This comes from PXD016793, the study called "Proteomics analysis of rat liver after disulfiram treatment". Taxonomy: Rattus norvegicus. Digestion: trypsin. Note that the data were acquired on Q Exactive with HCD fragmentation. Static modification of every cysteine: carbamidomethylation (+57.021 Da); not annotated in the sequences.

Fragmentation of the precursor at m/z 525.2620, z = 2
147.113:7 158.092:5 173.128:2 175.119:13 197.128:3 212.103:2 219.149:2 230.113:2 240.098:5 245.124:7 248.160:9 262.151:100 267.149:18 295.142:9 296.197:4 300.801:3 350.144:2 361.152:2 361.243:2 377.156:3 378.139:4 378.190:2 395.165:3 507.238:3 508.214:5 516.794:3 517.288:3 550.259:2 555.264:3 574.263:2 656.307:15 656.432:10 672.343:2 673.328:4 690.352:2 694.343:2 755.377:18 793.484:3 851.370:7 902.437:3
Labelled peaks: 755.377 -> y6, 267.149 -> a2, 656.307 -> y5, 175.119 -> y1, 295.142 -> b2, 158.092 -> y1-NH3, 555.264 -> y4, 902.437 -> y7, 378.190 -> y6++
Ranking:
  FFVTNHER [firm]
Elemental formula: C48H68N14O13
Monoisotopic mass: 1048.5090 Da
Error: +0.4 ppm
Share of listed intensity explained: 29%
Bonds covered: 5 of 7
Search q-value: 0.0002
Protein: Mannose-binding protein A (Mbl1, P19999)
Position in protein: 128-135
Taxon: Rattus norvegicus
Measured neutral mass: 1048.509 Da
Order not shown by the fragments: N5-E7